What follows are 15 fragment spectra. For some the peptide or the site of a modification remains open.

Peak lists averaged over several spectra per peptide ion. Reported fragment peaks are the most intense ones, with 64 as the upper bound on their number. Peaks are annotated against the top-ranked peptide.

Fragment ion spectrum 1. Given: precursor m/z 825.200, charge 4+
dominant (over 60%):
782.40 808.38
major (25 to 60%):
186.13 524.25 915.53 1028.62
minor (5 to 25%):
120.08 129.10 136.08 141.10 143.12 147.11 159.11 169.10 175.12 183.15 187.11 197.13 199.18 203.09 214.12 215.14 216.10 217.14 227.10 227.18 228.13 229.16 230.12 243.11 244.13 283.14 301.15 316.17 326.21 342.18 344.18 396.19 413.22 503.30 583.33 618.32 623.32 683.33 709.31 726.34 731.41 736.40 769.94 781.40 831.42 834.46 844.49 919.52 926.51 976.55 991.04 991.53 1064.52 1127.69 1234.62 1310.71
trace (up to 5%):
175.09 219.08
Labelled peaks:
147.11	y1 +K
831.42	y9
769.94	y15^2
834.46	y16^2 +E
919.52	y18^2 +GI
219.08	b2 +SM
1064.52	b9
1234.62	b11 +VA
129.10	y1-H2O
230.12	y5-H2O^2
926.51	y10-H2O
1310.71	y13-H2O
524.25	b9-NH3^2
976.55	b18-H2O^2
120.08	imm. F
Putative peptide: SMVDQFDKLVALLGIEPLLDRLPGSLSGGEK, moderate; alternatively SMVN(+0.98)QFDKLVALLGIEPLLDRLPGSLSGGEK, very weak

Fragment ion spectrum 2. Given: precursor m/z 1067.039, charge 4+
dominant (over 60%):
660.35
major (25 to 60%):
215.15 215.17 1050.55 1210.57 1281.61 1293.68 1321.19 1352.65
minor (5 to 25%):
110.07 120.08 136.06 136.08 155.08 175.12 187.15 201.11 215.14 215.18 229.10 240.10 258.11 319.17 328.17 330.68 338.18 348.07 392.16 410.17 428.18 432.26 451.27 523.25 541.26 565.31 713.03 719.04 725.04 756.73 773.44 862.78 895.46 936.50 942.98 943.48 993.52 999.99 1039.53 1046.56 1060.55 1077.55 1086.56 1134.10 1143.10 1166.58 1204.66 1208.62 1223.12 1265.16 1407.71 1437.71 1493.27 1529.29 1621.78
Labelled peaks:
175.12	y1 +R
319.17	y3 +SG
432.26	y4 +I
660.35	y6 +PM
330.68	y6^2
773.44	y7 +I
936.50	y8 +Y
993.52	y9 +G
1050.55	y10 +G
1210.57	y11 +C(+57.02)
1281.61	y12 +A
1352.65	y13 +A
338.18	b3 +SLH
451.27	b4 +L
565.31	b5 +N
1046.56	b10
942.98	b19^2
1086.56	b22^2 +VTS
1143.10	b23^2 +L
1208.62	b24^2 +M
1265.16	b25^2 +L
1293.68	b26^2 +G
862.78	b26^3
1407.71	b28^2 +PM
1077.55	b22-H2O^2
1134.10	b23-H2O^2
155.08	internal GP
201.11	internal PM-CO
229.10	internal PM
328.17	internal PMV
110.07	imm. H
136.08	imm. Y
943.48	b19^2 isotope
Putative peptide: SLHLNGPIVDKHSTGGVGDVTSLMLGPMVAAC(+57.02)GGYIPMISGR, very strong

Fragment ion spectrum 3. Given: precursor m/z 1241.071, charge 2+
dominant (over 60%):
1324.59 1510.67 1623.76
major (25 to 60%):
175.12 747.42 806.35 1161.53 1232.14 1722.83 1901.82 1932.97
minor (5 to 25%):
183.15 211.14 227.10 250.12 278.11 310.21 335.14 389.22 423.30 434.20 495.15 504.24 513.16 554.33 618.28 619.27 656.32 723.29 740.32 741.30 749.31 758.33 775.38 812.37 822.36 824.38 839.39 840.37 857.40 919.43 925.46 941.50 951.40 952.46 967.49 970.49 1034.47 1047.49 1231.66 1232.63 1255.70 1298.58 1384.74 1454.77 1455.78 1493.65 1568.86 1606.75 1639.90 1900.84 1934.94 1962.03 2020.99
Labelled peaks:
175.12	y1 +R
389.22	y3 +VD
504.24	y4 +D
618.28	y5 +N
749.31	y6 +M
806.35	y7 +G
919.43	y8 +L
1047.49	y9 +Q
1161.53	y10 +N
1324.59	y11 +Y
1510.67	y12 +W
1623.76	y13 +L
812.37	y13^2
1722.83	y14 +V
1932.97	y16 +PL
1493.65	y12-NH3
1606.75	y13-NH3
741.30	b8-H2O
840.37	b9-H2O
183.15	internal PL-CO
211.14	internal PL
250.12	internal YN-CO
278.11	internal YN
310.21	internal PLV
423.30	internal PLVL
Putative peptide: SN(+0.98)N(+0.98)GSSPLVLWYNQLGMNDVDR, very strong

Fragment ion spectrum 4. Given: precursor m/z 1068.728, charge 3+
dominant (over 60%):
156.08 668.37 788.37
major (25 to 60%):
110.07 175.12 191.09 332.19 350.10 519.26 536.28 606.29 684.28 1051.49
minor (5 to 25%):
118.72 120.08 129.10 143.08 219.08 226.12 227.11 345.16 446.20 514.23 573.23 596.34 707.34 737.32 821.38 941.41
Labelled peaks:
156.08	y1 +H
227.11	y2 +A
514.23	y5 +AES
350.10	b3 +SM(+15.99)D
110.07	imm. H
Putative peptide: SM(+15.99)DMTQPEGEHSAHEGMEGM(+15.99)DM(+15.99)SHAESAH, very weak; alternatively SM(+15.99)DMTQPEGEHSAHEGM(+15.99)EGMDM(+15.99)SHAESAH, very weak; alternatively SM(+15.99)DMTQPEGEHSAHEGM(+15.99)EGM(+15.99)DMSHAESAH, very weak; alternatively SM(+15.99)DM(+15.99)TQPEGEHSAHEGMEGMDM(+15.99)SHAESAH, very weak
The doubt is over which residue is modified.

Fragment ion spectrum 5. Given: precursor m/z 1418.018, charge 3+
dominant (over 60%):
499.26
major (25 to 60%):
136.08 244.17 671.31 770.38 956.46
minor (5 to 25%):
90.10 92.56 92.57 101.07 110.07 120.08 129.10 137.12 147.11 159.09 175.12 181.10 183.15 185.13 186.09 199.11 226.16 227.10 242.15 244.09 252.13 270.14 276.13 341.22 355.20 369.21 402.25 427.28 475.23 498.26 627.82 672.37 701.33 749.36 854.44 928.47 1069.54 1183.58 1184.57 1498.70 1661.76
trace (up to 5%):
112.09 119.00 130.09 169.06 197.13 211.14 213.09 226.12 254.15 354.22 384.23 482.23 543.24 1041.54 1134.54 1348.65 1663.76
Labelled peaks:
147.11	y1 +K
244.17	y2 +P
475.23	y4 +CQ
701.33	y6 +PE
1134.54	y9 +NRY
1348.65	y11 +TL
384.23	b4
499.26	b5 +N(+0.98)
671.31	b7 +GD
770.38	b8 +V
956.46	b9 +W
1069.54	b10 +L
1183.58	b11 +N
627.82	b12^2 +A
1498.70	b14 +N(+0.98)E
1661.76	b15 +Y
129.10	y1-H2O
130.09	y1-NH3
226.16	y2-H2O
354.22	y3-H2O
355.20	y3-NH3
482.23	b5-NH3
928.47	a9
1041.54	a10
181.10	internal PT-H2O
186.09	internal NA
199.11	internal PT
226.12	internal QP
227.10	internal PE
242.15	internal QL
252.13	internal PTA-H2O
270.14	internal PTA
276.13	internal FQ
369.21	internal PTAV
498.26	internal PTAVE
101.07	imm. Q
112.09	imm. R-NH3
120.08	imm. F
136.08	imm. Y
159.09	imm. W
Putative peptide: RLGGN(+0.98)GDVWLNAN(+0.98)EYPTAVEFQLTQQTLNRYPECQPK, weak; alternatively RLGGN(+0.98)GDVWLN(+0.98)ANEYPTAVEFQLTQQTLNRYPECQPK, very weak
The doubt is over which residue is modified.

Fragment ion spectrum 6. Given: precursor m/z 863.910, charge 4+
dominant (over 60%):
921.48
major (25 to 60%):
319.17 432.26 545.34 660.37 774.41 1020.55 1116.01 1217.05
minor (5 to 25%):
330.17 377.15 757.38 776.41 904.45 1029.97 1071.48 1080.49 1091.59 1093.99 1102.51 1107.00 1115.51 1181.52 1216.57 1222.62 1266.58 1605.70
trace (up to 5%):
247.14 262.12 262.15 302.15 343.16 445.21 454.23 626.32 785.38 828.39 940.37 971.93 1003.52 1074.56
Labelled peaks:
262.15	y2 +SR
319.17	y3 +G
432.26	y4 +L
545.34	y5 +I
660.37	y6 +D
774.41	y7 +N
921.48	y8 +F
1020.55	y9 +V
1091.59	y10 +A
1222.62	y11 +M
330.17	b3 +SLE
940.37	b9
1605.70	b15
1029.97	b20^2
1080.49	b21^2 +T
1116.01	b22^2 +A
1181.52	b23^2 +M
1217.05	b24^2 +A
1266.58	b25^2 +V
302.15	y3-NH3
757.38	y7-NH3
904.45	y8-NH3
1003.52	y9-NH3
1074.56	y10-NH3
1071.48	b21-H2O^2
1107.00	b22-H2O^2
247.14	internal VF
262.12	internal FN
343.16	internal NDI
377.15	internal FND
454.23	internal PGLAD
Putative peptide: SLEAN(+0.98)N(+0.98)GHDGTWIAHPGLADTAMAVFNDILGSR, strong

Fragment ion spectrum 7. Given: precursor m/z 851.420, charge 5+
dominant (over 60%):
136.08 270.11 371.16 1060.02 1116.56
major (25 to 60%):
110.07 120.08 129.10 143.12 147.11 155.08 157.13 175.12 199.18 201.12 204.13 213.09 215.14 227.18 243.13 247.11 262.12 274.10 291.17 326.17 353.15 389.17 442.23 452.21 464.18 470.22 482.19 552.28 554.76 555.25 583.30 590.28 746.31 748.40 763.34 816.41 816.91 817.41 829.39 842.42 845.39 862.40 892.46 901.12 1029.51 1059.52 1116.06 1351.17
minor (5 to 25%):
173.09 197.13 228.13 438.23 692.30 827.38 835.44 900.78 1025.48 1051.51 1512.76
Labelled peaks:
147.11	y1 +K
204.13	y2 +G
291.17	y3 +S
438.23	y4 +F
552.28	y5 +N
326.17	y6^2 +V
748.40	y7 +P
835.44	y8 +S
892.46	y9 +G
1029.51	y10 +H
816.41	y16^2
1060.02	y21^2
1116.56	y22^2 +L
1351.17	y27^2
901.12	y27^3
692.30	b7
763.34	b8 +A
862.40	b9 +V
1025.48	b10 +Y
129.10	y1-H2O
817.41	y8-H2O
1051.51	y21-NH3^2
746.31	b8-NH3
845.39	b9-NH3
155.08	internal PG
173.09	internal TA
197.13	internal PV
199.18	internal LL-CO
201.12	internal TV
215.14	internal LT
227.18	internal LL
243.13	internal LE
262.12	internal NF
270.11	internal PGD
274.10	internal GDT
371.16	internal PGDT
389.17	internal HGGH
470.22	internal PGDTV
583.30	internal PGDTVL
110.07	imm. H
120.08	imm. F
136.08	imm. Y
816.91	y16^2 isotope
Putative peptide: SGSQANFAVYTALLEPGDTVLGMN(+0.98)LAHGGHLTHGSPVNFSGK, strong

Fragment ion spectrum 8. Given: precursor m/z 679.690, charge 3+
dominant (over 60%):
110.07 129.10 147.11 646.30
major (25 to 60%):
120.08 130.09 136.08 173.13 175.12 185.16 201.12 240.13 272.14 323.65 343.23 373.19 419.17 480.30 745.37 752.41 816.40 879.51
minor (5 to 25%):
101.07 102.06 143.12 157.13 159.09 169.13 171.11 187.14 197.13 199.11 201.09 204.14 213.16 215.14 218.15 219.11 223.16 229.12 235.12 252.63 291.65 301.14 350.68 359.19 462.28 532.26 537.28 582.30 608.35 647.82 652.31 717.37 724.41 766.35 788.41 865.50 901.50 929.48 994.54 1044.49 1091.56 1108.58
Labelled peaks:
147.11	y1 +K
343.23	y3 +PV
480.30	y4 +H
608.35	y5 +Q
879.51	y8 +GTL
994.54	y9 +N(+0.98)
1108.58	y10 +N
272.14	b2 +RN(+0.98)
419.17	b3 +M(+15.99)
532.26	b4 +I
646.30	b5 +N
323.65	b5^2
745.37	b6 +V
373.19	b6^2
816.40	b7 +A
929.48	b8 +L
129.10	y1-H2O
130.09	y1-NH3
462.28	y4-H2O
1091.56	y10-NH3
582.30	b5-CH4SO
752.41	b7-CH4SO
865.50	b8-CH4SO
717.37	a6
788.41	a7
901.50	a8
143.12	internal VA-CO
169.13	internal PV-CO
171.11	internal VA
187.14	internal TL-CO
197.13	internal PV
215.14	internal TL
235.12	internal HP
101.07	imm. Q
110.07	imm. H
Putative peptide: RN(+0.98)M(+15.99)INVALNN(+0.98)GTLQHPVK, strong

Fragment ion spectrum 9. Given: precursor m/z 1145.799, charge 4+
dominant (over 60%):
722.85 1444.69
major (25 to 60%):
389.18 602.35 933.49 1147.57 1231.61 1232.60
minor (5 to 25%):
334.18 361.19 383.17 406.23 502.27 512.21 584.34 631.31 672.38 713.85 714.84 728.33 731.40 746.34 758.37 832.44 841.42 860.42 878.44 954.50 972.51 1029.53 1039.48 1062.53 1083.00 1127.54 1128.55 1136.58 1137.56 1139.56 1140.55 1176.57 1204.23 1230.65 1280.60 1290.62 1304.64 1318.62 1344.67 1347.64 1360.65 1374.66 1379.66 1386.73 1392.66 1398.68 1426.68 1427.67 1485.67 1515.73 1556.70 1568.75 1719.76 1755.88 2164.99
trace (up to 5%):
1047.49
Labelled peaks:
406.23	y4
602.35	y6 +PV
731.40	y7 +E
832.44	y8 +T
933.49	y9 +T
1062.53	y10 +E
1176.57	y11 +N
1290.62	y12 +N
1347.64	y13 +G
1444.69	y14 +P
722.85	y14^2
1515.73	y15 +A
758.37	y15^2
389.18	b4
502.27	b5 +L
631.31	b6 +E
746.34	b7 +D
972.51	b9 +LI
1029.53	b10 +G
1127.54	b21^2
1568.75	b31^2
584.34	y6-H2O
1426.68	y14-H2O
1427.67	y14-NH3
713.85	y14-H2O^2
728.33	b7-H2O
841.42	b8-H2O
954.50	b9-H2O
361.19	a4
334.18	internal LYG
383.17	internal PGNN
512.21	internal PGNNE
Putative peptide: SAMVLEDLIGQFLYGSKGDDNKNSGDAPAAAPGNNETTEPVGTTK, strong

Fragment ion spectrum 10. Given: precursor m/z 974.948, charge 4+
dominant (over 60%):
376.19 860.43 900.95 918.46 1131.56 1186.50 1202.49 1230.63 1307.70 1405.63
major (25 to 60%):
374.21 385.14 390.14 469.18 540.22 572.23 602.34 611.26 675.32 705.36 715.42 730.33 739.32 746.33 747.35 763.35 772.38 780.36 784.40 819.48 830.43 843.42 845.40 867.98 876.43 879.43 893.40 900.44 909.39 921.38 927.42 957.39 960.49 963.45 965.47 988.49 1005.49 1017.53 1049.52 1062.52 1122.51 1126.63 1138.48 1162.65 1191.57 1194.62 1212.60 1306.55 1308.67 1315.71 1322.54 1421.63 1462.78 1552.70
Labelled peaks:
469.18	y3 +M(+15.99)M(+15.99)R
540.22	y4 +A
611.26	y5 +A
739.32	y6 +Q
1202.49	y10
390.14	b4
747.35	b7 +PFL
860.43	b8 +L
1062.52	b10 +DS
1306.55	b12 +ED
1405.63	b13 +V
1552.70	b14 +F
675.32	y6-CH4SO
909.39	y8-CH4SO
1138.48	y10-CH4SO
730.33	b7-NH3
843.42	b8-NH3
376.19	internal FID
Putative peptide: SGMNPFLLDSEDVFIDLLTDSGTGAVTQSM(+15.99)QAAM(+15.99)M(+15.99)R, moderate; alternatively SGM(+15.99)NPFLLDSEDVFIDLLTDSGTGAVTQSMQAAM(+15.99)M(+15.99)R, very weak
The doubt is over which residue is modified.

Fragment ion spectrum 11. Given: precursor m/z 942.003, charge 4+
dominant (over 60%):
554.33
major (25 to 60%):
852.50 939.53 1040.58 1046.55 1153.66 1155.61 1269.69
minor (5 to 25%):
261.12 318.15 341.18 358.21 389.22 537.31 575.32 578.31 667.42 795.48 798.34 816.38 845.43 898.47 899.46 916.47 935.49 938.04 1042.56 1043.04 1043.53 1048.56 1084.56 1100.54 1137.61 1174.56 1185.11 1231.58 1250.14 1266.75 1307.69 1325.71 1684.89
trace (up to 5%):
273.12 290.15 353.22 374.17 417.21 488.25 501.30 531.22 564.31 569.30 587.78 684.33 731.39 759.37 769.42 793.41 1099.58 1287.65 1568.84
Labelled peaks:
358.21	y3 +NPK
554.33	y5 +PV
667.42	y6 +I
795.48	y7 +Q
852.50	y8 +G
939.53	y9 +S
1040.58	y10 +T
1153.66	y11 +I
1266.75	y12 +I
1568.84	y15 +GNM
501.30	b5
731.39	b7 +TE
845.43	b8 +N
916.47	b9 +A
1084.56	b11 +PA
1155.61	b12 +A
578.31	b12^2
1325.71	b14 +IG
793.41	b16^2 +PY
1684.89	b17 +V
935.49	b19^2 +QG
1250.14	b25^2
341.18	y3-NH3
537.31	y5-NH3
898.47	b9-H2O
899.46	b9-NH3
569.30	b12-H2O^2
1307.69	b14-H2O
261.12	internal PY
273.12	internal SGQ
318.15	internal GPY
353.22	internal PAAI
374.17	internal TSGQ
417.21	internal GPYV
488.25	internal PYVQ
Putative peptide: SKTIATENAPAAIGPYVQGVDLGNMIITSGQIPVNPK, very strong

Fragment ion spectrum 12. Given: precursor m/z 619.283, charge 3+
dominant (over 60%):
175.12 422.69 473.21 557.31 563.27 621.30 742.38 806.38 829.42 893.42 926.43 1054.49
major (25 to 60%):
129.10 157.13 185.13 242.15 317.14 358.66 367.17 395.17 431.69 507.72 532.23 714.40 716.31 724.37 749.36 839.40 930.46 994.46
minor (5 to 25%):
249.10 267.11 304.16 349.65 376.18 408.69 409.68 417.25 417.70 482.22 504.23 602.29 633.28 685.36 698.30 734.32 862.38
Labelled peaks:
175.12	y1 +R
304.16	y2 +E
417.25	y3 +L
621.30	y5 +GM(+15.99)
749.36	y6 +Q
806.38	y7 +G
893.42	y8 +S
994.46	y9 +T
267.11	b2 +(+42.01)-SH
395.17	b3 +Q
532.23	b4 +H
633.28	b5 +T
317.14	b5^2
734.32	b6 +T
862.38	b7 +Q
431.69	b7^2
482.22	b8^2 +T
557.31	y5-CH4SO
685.36	y6-CH4SO
742.38	y7-CH4SO
829.42	y8-CH4SO
930.46	y9-CH4SO
249.10	b2-H2O
716.31	b6-H2O
358.66	b6-H2O^2
422.69	b7-H2O^2
473.21	b8-H2O^2
367.17	a3
504.23	a4
Putative peptide: (+42.01)-SHQHTTQTSGQGM(+15.99)LER, very strong

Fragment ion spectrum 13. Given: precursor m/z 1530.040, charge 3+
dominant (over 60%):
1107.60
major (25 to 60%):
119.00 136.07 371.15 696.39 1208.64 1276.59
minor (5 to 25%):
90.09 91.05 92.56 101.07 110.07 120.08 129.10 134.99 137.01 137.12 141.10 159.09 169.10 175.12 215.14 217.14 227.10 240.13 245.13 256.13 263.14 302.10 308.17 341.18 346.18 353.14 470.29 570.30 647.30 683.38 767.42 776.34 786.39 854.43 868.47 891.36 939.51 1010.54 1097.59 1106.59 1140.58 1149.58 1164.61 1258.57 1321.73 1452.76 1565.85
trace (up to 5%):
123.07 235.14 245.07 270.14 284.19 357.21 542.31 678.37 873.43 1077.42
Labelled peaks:
175.12	y1 +R
101.07	imm. Q
Putative peptide: SN(+0.98)QN(+0.98)TC(+57.02)INQMPCVSLGEPVERGDVLADGPSTDLGELALGQNMR, very weak; alternatively SNQN(+0.98)TC(+57.02)IN(+0.98)QMPCVSLGEPVERGDVLADGPSTDLGELALGQNMR, very weak; alternatively SN(+0.98)QNTC(+57.02)IN(+0.98)QMPCVSLGEPVERGDVLADGPSTDLGELALGQNMR, very weak
The doubt is over which residue is modified.

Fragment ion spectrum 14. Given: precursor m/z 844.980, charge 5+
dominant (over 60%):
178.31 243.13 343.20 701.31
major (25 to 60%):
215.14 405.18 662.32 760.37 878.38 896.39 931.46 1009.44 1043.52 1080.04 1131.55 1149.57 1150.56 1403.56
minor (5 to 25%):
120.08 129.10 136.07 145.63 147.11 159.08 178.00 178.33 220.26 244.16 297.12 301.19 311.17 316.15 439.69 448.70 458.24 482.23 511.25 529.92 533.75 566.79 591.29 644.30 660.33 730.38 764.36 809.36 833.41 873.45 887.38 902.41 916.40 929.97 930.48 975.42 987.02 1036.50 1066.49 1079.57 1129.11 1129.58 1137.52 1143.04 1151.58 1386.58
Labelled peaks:
343.20	y3 +PAR
458.24	y4 +D
644.30	y6 +GE
701.31	y7 +G
887.38	y9 +GE
1403.56	y15
591.29	b5
662.32	b6 +A
809.36	b7 +M(+15.99)
405.18	b7^2
896.39	b8 +S
448.70	b8^2
1009.44	b9 +I
1066.49	b10 +G
533.75	b10^2
1137.52	b11 +A
1143.04	b22^2
902.41	b26^3
1386.58	y15-NH3
878.38	b8-H2O
439.69	b8-H2O^2
660.33	b13-H2O^2
316.15	internal N(+0.98)SI
120.08	imm. F
Putative peptide: RFDTAAM(+15.99)SIGALSPEAHEALAEAM(+15.99)N(+0.98)SIGGNSNSGEGGEDPAR, moderate; alternatively RFDTAAM(+15.99)SIGALSPEAHEALAEAM(+15.99)NSIGGN(+0.98)SNSGEGGEDPAR, very weak; alternatively RFDTAAM(+15.99)SIGALSPEAHEALAEAM(+15.99)NSIGGNSN(+0.98)SGEGGEDPAR, very weak
The doubt is over which residue is modified.

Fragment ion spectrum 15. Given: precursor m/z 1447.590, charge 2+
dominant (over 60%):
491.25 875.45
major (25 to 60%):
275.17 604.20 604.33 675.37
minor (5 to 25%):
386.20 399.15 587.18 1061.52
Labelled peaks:
275.17	y2 +QK
491.25	y4 +SE
604.33	y5 +L
675.37	y6 +A
875.45	y8 +AE
1061.52	y9 +W
604.20	b5
386.20	y3-H2O
587.18	b5-NH3
399.15	internal PADD
Putative peptide: (+42.01)-SDMNNPADDNN(+0.98)GAMDDLWAEALSEQK, moderate; alternatively (+42.01)-SDMNNPADDN(+0.98)NGAMDDLWAEALSEQK, very weak
The doubt is over which residue is modified.

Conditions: The specimen is from Escherichia coli. Acquired with HCD fragmentation.